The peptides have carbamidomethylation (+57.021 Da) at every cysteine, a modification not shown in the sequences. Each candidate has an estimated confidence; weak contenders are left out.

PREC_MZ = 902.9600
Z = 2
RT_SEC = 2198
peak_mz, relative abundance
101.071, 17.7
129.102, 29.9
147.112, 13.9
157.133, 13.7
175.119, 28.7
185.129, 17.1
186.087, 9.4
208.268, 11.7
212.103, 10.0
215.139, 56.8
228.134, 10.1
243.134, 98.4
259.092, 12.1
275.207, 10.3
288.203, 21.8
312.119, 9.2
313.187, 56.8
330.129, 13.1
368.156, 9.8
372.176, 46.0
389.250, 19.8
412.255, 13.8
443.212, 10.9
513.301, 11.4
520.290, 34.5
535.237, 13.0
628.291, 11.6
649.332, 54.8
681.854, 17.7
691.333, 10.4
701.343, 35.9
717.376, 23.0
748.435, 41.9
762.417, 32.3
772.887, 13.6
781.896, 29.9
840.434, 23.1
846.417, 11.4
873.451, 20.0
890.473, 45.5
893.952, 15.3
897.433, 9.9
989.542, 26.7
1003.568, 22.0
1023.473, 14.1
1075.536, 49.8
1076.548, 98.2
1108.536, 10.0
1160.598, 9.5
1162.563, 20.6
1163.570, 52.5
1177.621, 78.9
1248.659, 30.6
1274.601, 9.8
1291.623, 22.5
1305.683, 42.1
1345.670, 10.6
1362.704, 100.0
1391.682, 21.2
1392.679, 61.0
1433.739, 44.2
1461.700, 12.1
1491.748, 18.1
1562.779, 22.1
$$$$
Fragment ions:
- 147.112: y1 +K
- 275.207: y2 +K
- 389.250: y3 +N
- 520.290: y4 +M
- 649.332: y5 +E
- 762.417: y6 +I
- 890.473: y7 +Q
- 989.542: y8 +V
- 1177.621: y10 +TS
- 1248.659: y11 +A
- 1305.683: y12 +G
- 1362.704: y13 +G
- 681.854: y13++
- 1433.739: y14 +A
- 717.376: y14++
- 1562.779: y15 +E
- 781.896: y15++
- 846.417: y16++ +E
- 243.134: b2 +LE
- 372.176: b3 +E
- 443.212: b4 +A
- 628.291: b7 +GGA
- 129.102: y1-H2O
- 873.451: y7-NH3
- 1160.598: y10-NH3
- 1345.670: y13-NH3
- 772.887: y15-H2O++
- 897.433: b10-H2O
- 215.139: a2
- 893.952: p-H2O++
- 186.087: int(AGG)
- 228.134: int(VQ)
- 259.092: int(EE)
- 312.119: int(EEA-H2O)
- 330.129: int(EEA)
- 101.071: immonium Q
Call: LEEAGGATSVQIEMNKK, very high
Elemental formula: C75H129N21O28S; Calculated monoisotopic mass: 1803.9037 Da; Precursor mass error: +1.0 ppm; Share of listed intensity explained: 59%; Residues the ladder does not order: T8-S9

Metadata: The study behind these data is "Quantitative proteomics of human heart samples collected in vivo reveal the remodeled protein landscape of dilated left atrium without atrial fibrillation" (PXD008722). Sampled organism(s): Homo sapiens. Sample details: material: right atrium biopsy; clinical group: mitral valve regurgitation; fraction: 12. The peptides result from digestion with trypsin. Instrument and fragmentation method: Q Exactive, HCD.